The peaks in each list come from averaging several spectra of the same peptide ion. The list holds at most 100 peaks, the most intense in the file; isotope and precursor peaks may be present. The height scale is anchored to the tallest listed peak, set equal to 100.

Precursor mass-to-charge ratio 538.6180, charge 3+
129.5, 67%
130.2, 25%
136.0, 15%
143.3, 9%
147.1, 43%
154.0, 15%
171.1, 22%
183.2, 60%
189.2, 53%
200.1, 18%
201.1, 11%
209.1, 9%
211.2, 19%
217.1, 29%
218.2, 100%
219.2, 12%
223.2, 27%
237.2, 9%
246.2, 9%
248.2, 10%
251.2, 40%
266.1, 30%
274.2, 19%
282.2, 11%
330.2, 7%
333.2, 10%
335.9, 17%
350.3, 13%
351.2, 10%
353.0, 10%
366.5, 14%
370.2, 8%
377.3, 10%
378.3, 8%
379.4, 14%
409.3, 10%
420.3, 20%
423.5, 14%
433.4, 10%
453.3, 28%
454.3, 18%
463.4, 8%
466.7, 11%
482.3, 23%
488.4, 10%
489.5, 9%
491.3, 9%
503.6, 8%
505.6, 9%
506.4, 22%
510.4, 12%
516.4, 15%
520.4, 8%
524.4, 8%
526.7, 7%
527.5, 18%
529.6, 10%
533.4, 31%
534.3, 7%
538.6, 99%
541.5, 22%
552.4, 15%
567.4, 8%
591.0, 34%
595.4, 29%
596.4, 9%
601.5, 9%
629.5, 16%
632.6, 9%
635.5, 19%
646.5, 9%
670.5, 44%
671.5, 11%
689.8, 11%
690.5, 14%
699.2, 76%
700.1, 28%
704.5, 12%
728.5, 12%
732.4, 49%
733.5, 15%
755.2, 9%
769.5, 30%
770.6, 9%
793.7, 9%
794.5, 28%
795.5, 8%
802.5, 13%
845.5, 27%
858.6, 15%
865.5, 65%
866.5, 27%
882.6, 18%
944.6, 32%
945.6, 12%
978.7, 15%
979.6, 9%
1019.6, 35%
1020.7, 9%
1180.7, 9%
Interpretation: SEGAHIHIVHLSDAK [99%]
Bond coverage: 13 of 14
Ions assigned: 147.1 [y1]; 189.2 [a2]; 217.1 [b2]; 218.2 [y2]; 246.2 [a3]; 274.2 [b3]; 333.2 [y3]; 420.3 [y4]; 423.5 [b8^2+]; 482.3 [b5]; 510.4 [y9^2+]; 533.4 [y5]; 534.3 [y5 isotope]; 541.5 [b10^2+]; 595.4 [b6]; 596.4 [b6 isotope]; 635.5 [y11^2+]; 670.5 [y6]; 671.5 [y6 isotope]; 699.2 [b13^2+]; 732.4 [b7]; 733.5 [b7 isotope]; 769.5 [y7]; 770.6 [y7 isotope]; 845.5 [b8]; 882.6 [y8]; 944.6 [b9]; 945.6 [b9 isotope]; 1019.6 [y9]; 1020.7 [y9 isotope]

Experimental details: The material is from Zea mays. Spectra were acquired by HCD fragmentation. The fragment scans are low resolution (about ±0.5 m/z).